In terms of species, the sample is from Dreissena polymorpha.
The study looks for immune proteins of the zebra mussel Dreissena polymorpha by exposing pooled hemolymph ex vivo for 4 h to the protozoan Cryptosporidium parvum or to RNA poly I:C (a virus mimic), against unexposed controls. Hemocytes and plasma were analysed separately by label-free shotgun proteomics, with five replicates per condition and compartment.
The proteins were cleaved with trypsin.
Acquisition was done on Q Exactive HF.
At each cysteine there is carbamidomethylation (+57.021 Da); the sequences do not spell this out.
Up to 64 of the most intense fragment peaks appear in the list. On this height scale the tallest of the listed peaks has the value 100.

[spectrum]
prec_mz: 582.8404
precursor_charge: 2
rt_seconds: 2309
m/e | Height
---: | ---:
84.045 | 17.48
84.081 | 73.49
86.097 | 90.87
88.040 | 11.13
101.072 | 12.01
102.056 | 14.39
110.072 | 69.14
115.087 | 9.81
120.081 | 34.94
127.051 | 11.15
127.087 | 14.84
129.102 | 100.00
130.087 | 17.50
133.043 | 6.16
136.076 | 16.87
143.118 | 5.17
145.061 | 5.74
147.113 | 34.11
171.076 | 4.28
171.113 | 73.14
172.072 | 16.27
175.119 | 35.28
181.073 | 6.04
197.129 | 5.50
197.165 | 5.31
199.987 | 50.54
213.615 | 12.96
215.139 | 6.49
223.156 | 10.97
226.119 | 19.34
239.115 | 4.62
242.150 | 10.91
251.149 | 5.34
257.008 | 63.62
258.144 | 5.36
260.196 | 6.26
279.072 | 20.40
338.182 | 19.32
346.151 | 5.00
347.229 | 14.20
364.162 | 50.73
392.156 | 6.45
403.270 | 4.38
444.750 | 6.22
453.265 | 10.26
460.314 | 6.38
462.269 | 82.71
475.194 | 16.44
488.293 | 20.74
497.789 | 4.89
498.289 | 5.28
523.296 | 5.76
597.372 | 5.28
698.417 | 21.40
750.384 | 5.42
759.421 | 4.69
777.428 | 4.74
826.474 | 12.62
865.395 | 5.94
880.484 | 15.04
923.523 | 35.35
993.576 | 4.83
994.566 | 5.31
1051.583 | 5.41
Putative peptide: LGAPQTHLSLK
Probability correct: 99%
PTMs: none
Formula: C52H89N15O15
Precursor error: -0.0 ppm
Explained intensity: 59%
Bonds covered: 10 of 10
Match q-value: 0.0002
Protein: EF-hand domain-containing protein (DPMN_123039, A0A9D4GTP7)
Organism: Dreissena polymorpha
Neutral mass: 1163.666 Da
Stretches of unproven order: none
Peaks accounted for: 84.045 = imm(Q-17); 84.081 = imm(K-17); 86.097 = imm(L/I); 101.072 = imm(Q); 110.072 = imm(H); 129.102 = y1-18; 130.087 = y1-17; 143.118 = a2; 147.113 = y1; 171.113 = b2; 226.119 = int GAP; 242.150 = b3; 260.196 = y2; 338.182 = int HLS; 347.229 = y3; 453.265 = y8-18^2; 460.314 = y4; 462.269 = y8^2; 497.789 = y9^2; 498.289 = y9^2 M+1; 597.372 = y5; 698.417 = y6; 826.474 = y7; 923.523 = y8; 994.566 = y9; 1051.583 = y10